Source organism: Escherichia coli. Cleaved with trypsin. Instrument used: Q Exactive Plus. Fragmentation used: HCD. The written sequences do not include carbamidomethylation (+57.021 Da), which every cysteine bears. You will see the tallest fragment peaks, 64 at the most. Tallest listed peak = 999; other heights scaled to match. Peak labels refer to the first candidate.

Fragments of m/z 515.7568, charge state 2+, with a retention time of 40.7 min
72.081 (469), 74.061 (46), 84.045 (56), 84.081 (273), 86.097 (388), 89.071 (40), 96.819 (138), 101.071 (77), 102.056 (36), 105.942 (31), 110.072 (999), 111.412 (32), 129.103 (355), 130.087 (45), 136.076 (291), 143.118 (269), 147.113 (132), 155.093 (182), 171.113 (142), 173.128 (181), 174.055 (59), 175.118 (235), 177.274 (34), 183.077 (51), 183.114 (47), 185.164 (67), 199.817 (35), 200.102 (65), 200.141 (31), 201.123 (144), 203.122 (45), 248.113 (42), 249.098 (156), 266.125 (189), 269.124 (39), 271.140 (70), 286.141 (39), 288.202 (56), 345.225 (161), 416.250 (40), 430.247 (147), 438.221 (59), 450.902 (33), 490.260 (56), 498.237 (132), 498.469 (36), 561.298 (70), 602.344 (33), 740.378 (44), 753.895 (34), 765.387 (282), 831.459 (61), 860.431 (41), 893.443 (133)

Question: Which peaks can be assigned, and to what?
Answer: y1+ at 175.118, y3+ at 345.225, y7+ at 765.387, y8+ at 893.443, b2+ at 266.125, y8-H2O++ at 438.221, b2-H2O+ at 248.113, b2-NH3+ at 249.098, int DVA at 286.141, imm V at 72.081, imm T at 74.061, imm Q-NH3 at 84.045, imm Q at 101.071, imm H at 110.072

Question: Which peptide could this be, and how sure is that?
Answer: HQGTFDVAR (confidence 95%)

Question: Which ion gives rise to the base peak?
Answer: The signal at m/z 110.072 corresponds to imm H, namely the immonium ion of histidine.

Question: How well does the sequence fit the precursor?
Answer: m/z (calc) = 515.7569; error = -0.1 ppm.

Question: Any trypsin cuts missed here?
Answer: No, none.